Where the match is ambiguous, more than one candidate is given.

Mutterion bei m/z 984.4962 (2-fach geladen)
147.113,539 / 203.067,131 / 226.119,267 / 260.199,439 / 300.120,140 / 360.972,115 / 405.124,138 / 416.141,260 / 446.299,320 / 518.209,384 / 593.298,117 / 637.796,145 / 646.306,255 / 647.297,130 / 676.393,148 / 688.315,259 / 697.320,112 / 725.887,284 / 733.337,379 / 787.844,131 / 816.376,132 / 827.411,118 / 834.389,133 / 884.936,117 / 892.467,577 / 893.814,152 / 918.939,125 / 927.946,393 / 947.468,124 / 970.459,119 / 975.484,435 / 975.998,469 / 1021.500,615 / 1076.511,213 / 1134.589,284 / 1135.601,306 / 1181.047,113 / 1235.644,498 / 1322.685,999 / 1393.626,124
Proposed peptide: ISDSDKSTIESETESVLK 0.99
Molecular formula: C81H138N20O36; Error: +9.9 ppm; Share of listed intensity explained: 79%; Bond coverage: 12 of 17; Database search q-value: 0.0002; Taxon: Dictyostelium discoideum; Order not shown by the fragments: S2-D5, S11-E12, S15-V16
Marked peaks: 147.113 y1 | 260.199 y2 | 446.299 y4 | 676.393 y6 | 892.467 y8 | 1021.500 y9 | 1134.589 y10 | 1235.644 y11 | 1322.685 y12 | 725.887 y13^2 | 927.946 y17^2 | 518.209 b5 | 646.306 b6 | 733.337 b7 | 834.389 b8 | 947.468 b9 | 1076.511 b10 | 1393.626 b13 | 697.320 b13^2 | 918.939 y17-18^2 | 816.376 b8-18 | 637.796 b12-18^2 | 688.315 b13-18^2 | 975.484 precursor-18^2 | 203.067 internal SD | 405.124 internal SDSD | 1135.601 y10 13C

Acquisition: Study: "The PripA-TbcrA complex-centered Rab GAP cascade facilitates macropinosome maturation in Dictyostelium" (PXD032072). Species sampled: Dictyostelium discoideum. The protease used was trypsin. The measurements used Q Exactive as the mass spectrometer and HCD for fragmentation.